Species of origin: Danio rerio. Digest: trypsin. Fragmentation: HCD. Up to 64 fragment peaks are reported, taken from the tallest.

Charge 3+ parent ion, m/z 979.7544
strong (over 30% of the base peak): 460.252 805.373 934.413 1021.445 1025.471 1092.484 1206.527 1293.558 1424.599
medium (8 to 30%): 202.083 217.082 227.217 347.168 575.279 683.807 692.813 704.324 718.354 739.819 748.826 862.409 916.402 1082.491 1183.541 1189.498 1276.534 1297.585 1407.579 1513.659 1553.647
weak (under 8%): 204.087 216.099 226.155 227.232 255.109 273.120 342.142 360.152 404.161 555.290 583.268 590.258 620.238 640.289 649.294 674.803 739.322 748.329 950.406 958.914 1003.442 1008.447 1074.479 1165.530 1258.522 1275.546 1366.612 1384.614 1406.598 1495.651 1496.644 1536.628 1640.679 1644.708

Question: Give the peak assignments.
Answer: 347.168 y3+ +GDR, 460.252 y4+ +L, 575.279 y5+ +D, 704.324 y6+ +E, 934.413 y8+ +ET, 1021.445 y9+ +S, 1092.484 y10+ +A, 1206.527 y11+ +N, 1293.558 y12+ +S, 1424.599 y13+ +M, 1553.647 y14+ +E, 1640.679 y15+ +S, 226.155 b2+ +KP, 555.290 b5+ +NNT, 718.354 b6+ +Y, 862.409 b8+ +SG, 1025.471 b9+ +Y, 1082.491 b10+ +G, 1183.541 b11+ +T, 1297.585 b12+ +N, 649.294 b12++, 1384.614 b13+ +S, 692.813 b13++, 1513.659 b14+ +E, 1644.708 b15+ +M, 958.914 b18++ +SNA, 273.120 y2-NH3+, 916.402 y8-H2O+, 1003.442 y9-H2O+, 1074.479 y10-H2O+, 1189.498 y11-NH3+, 1275.546 y12-H2O+, 1276.534 y12-NH3+, 1406.598 y13-H2O+, 1407.579 y13-NH3+, 1536.628 y14-NH3+, 1008.447 b9-NH3+, 1165.530 b11-H2O+, 583.268 b11-H2O++, 640.289 b12-H2O++, 1366.612 b13-H2O+, 683.807 b13-H2O++, 1495.651 b14-H2O+, 1496.644 b14-NH3+, 748.329 b14-H2O++, 748.826 b14-NH3++, 950.406 b18-NH3++, 202.083 int NS, 216.099 int NT, 217.082 int SE, 360.152 int GTNS, 404.161 int MSNA, 590.258 int PNNTY

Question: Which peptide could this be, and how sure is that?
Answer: KPNNTYSGYGTNSEMSNASETEDLGDR (99%)

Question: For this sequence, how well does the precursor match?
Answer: That is an error of +1.6 ppm, since the calculated m/z is 979.7528.

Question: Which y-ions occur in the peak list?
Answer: y3, y4, y5, y6, y8, y9, y10, y11, y12, y13, y14 and y15.